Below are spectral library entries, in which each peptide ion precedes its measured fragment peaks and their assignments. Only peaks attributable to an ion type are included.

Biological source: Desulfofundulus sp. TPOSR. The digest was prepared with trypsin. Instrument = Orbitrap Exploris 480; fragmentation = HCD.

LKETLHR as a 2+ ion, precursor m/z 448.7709
110.072  1 imm(H)
175.120  11 y1
225.161  3 b2-NH3
242.187  8 b2
295.154  1 y2-NH3
312.179  5 y2
319.178  2 y5-H2O 2+
353.221  1 b3-H2O
371.230  5 b3
383.223  2 y6-H2O 2+
383.717  9 y6-NH3 2+
392.229  30 y6 2+
425.262  5 y3
439.764  3 prec-H2O 2+
526.311  29 y4
637.345  10 y5-H2O
655.354  100 y5
722.426  1 b6
783.450  11 y6
Chance of being right: 99%

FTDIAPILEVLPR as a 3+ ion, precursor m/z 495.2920
120.082  31 imm(F)
221.129  10 a2
255.147  20 y2-NH3
272.173  34 y2
364.153  18 b3
385.258  28 y3
401.205  14 int. TDIA
484.324  47 y4
520.278  17 a5
548.276  40 b5
595.354  12 y5-H2O
613.373  100 y5
645.328  32 b6
726.454  47 y6
758.411  20 b7
936.585  13 y8
Chance of being right: 99%

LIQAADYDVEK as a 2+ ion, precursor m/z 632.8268
101.071  32 imm(Q)
129.103  10 y1-H2O
136.076  6 imm(Y)
147.114  11 y1
172.109  5 int. QA-CO
199.181  100 a2
200.104  9 int. QA
227.176  24 b2
242.151  8 int. IQ
258.145  5 y2-H2O
276.158  11 y2
355.236  19 b3
375.227  15 y3
394.123  7 int. DYD
426.273  4 b4
465.163  6 int. ADYD
490.255  17 y4
510.737  56 y9-H2O 2+
653.318  33 y5
768.346  29 y6
839.381  42 y7
910.419  70 y8
1020.467  15 y9-H2O
1021.452  48 y9-NH3
1038.477  45 y9
Chance of being right: 99%